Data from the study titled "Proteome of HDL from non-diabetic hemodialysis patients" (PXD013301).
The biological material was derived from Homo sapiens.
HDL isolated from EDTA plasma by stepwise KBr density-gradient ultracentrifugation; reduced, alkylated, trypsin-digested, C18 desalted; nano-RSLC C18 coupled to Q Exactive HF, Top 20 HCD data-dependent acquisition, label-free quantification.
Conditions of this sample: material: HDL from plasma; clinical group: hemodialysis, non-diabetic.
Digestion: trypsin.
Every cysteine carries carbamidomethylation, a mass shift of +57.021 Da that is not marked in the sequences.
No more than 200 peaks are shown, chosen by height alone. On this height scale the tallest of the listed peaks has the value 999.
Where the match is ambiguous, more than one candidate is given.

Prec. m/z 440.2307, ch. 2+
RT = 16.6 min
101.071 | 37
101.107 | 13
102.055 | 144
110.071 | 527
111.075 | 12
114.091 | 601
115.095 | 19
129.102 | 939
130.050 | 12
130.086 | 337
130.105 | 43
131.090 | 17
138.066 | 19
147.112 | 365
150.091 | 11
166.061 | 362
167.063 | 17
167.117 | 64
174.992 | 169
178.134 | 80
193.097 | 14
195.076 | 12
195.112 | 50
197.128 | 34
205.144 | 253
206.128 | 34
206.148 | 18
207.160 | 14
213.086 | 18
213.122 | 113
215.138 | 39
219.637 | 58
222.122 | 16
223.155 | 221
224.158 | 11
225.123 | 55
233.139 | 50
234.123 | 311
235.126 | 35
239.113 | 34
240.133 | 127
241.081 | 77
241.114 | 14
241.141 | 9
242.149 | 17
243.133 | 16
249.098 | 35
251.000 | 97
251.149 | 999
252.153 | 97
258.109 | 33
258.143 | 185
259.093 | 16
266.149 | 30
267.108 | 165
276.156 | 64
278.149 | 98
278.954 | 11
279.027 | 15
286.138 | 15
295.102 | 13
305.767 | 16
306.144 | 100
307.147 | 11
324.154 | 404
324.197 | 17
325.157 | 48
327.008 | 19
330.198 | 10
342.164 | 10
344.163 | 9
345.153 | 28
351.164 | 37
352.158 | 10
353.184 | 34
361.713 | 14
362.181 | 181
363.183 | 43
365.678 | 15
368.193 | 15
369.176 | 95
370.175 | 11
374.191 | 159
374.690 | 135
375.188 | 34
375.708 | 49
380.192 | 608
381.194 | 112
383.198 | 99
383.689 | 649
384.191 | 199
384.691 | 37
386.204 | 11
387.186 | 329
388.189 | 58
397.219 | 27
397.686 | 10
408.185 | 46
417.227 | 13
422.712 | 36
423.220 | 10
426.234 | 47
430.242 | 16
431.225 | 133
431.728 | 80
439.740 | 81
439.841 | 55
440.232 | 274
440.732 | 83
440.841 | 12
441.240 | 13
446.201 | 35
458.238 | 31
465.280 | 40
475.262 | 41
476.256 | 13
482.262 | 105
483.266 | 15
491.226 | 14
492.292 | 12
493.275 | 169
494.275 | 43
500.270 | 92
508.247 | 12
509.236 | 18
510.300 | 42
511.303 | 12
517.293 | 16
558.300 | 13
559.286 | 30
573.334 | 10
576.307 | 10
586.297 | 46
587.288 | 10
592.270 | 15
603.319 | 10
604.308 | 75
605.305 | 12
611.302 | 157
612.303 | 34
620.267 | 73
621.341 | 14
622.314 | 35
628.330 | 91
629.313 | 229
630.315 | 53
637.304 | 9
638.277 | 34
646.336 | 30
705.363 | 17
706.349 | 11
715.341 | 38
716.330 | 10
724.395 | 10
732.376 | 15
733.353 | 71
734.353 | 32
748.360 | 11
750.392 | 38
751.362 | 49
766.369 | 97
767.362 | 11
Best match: LHELQ(-nh3)EK
Confidence in the match: 0.75
Fragment annotation: 147.112 = y1, 276.156 = y2, 387.186 = y3, 500.270 = y4, 629.313 = y5, 766.369 = y6, 383.689 = y6²⁺, 251.149 = b2, 380.192 = b3, 493.275 = b4, 604.308 = b5, 733.353 = b6, 129.102 = y1-H2O, 130.086 = y1-NH3, 258.143 = y2-H2O, 369.176 = y3-H2O, 482.262 = y4-H2O, 611.302 = y5-H2O, 748.360 = y6-H2O, 233.139 = b2-H2O, 362.181 = b3-H2O, 475.262 = b4-H2O, 586.297 = b5-H2O, 715.341 = b6-H2O, 223.155 = a2, 465.280 = a4, 431.225 = precursor-H2O²⁺, 440.232 = precursor²⁺, 197.128 = LQ(-nh3)-CO internal, 213.086 = Q(-nh3)E-CO internal, 215.138 = EL-CO internal, 225.123 = LQ(-nh3) internal, 239.113 = HE-CO internal, 241.081 = Q(-nh3)E internal, 243.133 = EL internal, 249.098 = HE-H2O internal, 267.108 = HE internal, 491.226 = HELQ(-nh3) internal, 101.107 = imm K, 102.055 = imm E, 110.071 = imm H, 111.075 = imm H 13C, 130.105 = y1-H2O 13C, 131.090 = y1-NH3 13C, 224.158 = a2 13C, 252.153 = b2 13C, 363.183 = b3-H2O 13C, 370.175 = y3-H2O 13C, 381.194 = b3 13C, 384.191 = y6²⁺ 13C, 384.691 = y6²⁺ 13C2, 388.189 = y3 13C, 431.728 = precursor-H2O²⁺ 13C, 440.732 = precursor²⁺ 13C, 483.266 = y4-H2O 13C, 494.275 = b4 13C, 612.303 = y5-H2O 13C, 630.315 = y5 13C, 734.353 = b6 13C